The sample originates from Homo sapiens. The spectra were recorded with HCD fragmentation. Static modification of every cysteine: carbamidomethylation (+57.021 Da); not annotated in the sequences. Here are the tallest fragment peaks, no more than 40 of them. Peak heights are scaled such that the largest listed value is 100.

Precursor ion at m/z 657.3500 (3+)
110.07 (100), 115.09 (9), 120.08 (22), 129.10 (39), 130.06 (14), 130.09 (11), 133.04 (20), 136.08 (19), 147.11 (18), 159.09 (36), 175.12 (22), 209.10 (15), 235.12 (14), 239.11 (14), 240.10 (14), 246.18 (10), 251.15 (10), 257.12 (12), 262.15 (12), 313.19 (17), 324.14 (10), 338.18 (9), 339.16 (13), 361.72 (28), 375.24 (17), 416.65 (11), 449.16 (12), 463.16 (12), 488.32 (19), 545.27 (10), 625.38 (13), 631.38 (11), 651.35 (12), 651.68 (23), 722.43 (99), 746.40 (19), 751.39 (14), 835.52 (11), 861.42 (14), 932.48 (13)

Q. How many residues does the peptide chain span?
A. 18 residues long.

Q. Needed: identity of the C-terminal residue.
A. R, that is, arginine.

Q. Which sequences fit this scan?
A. QQVLHAGSGPCLPHLLSR, 99%

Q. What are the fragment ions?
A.
imm(H) 110.07
imm(C(cam)) 133.04
y1 175.12
internal-HA 209.10
internal-PH 235.12
b2-H2O 239.11
b2-NH3 240.10
internal-LH 251.15
b2 257.12
y2 262.15
y5++ 313.19
b3-H2O 338.18
b3-NH3 339.16
y6++ 361.72
y3 375.24
y4 488.32
y5 625.38
precursor-H2O+++ 651.35
precursor-NH3+++ 651.68
y6 722.43
y14++ 751.39
y7 835.52
b9-NH3 861.42

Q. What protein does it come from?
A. Alpha-2-antiplasmin (SERPINF2, P08697), residues 133 to 150.

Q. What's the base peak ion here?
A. The identity of the m/z 110.07 peak is imm(H): the immonium ion of histidine.